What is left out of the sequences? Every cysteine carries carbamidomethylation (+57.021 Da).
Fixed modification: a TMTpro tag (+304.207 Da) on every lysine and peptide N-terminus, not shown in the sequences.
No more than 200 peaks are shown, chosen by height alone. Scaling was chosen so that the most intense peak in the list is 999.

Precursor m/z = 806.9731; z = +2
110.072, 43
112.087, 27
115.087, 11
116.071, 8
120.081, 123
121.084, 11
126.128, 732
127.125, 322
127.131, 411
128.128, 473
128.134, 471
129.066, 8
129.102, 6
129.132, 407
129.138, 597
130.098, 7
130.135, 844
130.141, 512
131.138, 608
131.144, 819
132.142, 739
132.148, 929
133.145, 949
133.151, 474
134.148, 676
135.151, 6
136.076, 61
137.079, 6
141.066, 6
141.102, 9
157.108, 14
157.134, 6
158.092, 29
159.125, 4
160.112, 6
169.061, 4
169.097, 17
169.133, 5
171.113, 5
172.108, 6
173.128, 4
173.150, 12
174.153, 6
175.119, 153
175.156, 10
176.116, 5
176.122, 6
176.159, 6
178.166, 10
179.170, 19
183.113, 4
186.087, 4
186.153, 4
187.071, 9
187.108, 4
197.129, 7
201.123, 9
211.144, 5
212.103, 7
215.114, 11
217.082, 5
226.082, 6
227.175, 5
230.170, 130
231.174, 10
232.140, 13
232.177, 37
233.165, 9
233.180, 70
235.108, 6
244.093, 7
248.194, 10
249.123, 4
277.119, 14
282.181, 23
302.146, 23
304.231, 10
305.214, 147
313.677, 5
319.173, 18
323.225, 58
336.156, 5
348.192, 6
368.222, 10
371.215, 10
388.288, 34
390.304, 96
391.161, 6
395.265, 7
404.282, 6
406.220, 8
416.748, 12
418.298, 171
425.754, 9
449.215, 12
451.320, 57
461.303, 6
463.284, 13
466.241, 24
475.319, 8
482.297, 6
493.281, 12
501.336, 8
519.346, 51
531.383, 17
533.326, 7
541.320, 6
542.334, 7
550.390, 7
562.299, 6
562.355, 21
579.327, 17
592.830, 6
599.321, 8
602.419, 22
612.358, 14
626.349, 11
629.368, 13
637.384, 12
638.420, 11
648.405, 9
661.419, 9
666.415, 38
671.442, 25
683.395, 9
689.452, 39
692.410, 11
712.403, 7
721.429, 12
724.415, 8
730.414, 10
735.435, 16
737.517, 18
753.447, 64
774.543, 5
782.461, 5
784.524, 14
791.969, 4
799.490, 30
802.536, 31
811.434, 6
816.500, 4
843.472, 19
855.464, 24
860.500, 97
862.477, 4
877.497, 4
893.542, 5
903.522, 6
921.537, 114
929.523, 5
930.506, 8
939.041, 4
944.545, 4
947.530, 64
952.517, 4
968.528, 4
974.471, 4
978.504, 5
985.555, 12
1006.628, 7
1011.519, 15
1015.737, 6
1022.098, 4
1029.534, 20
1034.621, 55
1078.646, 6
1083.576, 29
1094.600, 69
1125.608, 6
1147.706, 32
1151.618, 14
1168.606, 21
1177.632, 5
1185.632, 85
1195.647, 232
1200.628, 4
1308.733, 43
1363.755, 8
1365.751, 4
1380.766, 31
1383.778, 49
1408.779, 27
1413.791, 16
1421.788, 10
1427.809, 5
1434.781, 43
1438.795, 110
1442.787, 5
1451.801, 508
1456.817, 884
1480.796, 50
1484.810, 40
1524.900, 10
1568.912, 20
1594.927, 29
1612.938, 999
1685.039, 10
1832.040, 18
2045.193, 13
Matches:
1. ITFSPALLFSGR (confidence 99%)
Modified residues: only the fixed ones; Backbone bonds with an ion: 10 of 11; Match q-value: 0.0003; Source protein: alcohol dehydrogenase (LOC103066617, A0A9F2R5F7); Taxon: Python bivittatus; Measured neutral mass: 1611.932 Da
Peaks accounted for: 112.087 (R-NH3 immonium) | 120.081 (F immonium) | 121.084 (F immonium 13C) | 126.128 (reporter ion) | 127.125 (reporter ion) | 127.131 (reporter ion) | 128.128 (reporter ion) | 128.134 (reporter ion) | 129.132 (reporter ion) | 129.138 (reporter ion) | 130.135 (reporter ion) | 130.141 (reporter ion) | 131.138 (reporter ion) | 131.144 (reporter ion) | 132.142 (reporter ion) | 132.148 (reporter ion) | 133.145 (reporter ion) | 133.151 (reporter ion) | 134.148 (reporter ion) | 135.151 (reporter ion) | 157.108 (y1-H2O) | 158.092 (y1-NH3) | 175.119 (y1) | 176.122 (y1 13C) | 215.114 (y2-NH3) | 232.140 (y2) | 282.181 (int. PAL) | 302.146 (y3-NH3) | 305.214 (cleaved tag) | 319.173 (y3) | 336.156 (int. TFS) | 348.192 (int. LFS) | 390.304 (a1) | 395.265 (int. PALL) | 418.298 (b1) | 449.215 (y4-NH3) | 466.241 (y4) | 501.336 (b2-H2O) | 519.346 (b2) | 542.334 (int. PALLF) | 562.299 (y5-NH3) | 579.327 (y5) | 629.368 (int. PALLFS) | 638.420 (a3) | 648.405 (b3-H2O) | 666.415 (b3) | 692.410 (y6) | 735.435 (b4-H2O) | 753.447 (b4) | 843.472 (y8-NH3) | 860.500 (y8) | 893.542 (a6) | 903.522 (b6-H2O) | 921.537 (b6) | 929.523 (y9-H2O) | 930.506 (y9-NH3) | 947.530 (y9) | 1006.628 (a7) | 1034.621 (b7) | 1094.600 (y10) | 1147.706 (b8) | 1177.632 (y11-H2O) | 1195.647 (y11) | 1612.938 (p)

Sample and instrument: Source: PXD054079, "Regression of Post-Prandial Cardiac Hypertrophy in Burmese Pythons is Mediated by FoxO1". The biological material was derived from Python bivittatus. Sample conditions: material: heart ventricle tissue; mixed: pooled feeding timepoints (TMT multiplex). The digestion used trypsin. The mass spectrometer used for acquisition was Q Exactive HF-X. Where isotope peaks gave a fragment's charge, it was converted to its singly charged m/z.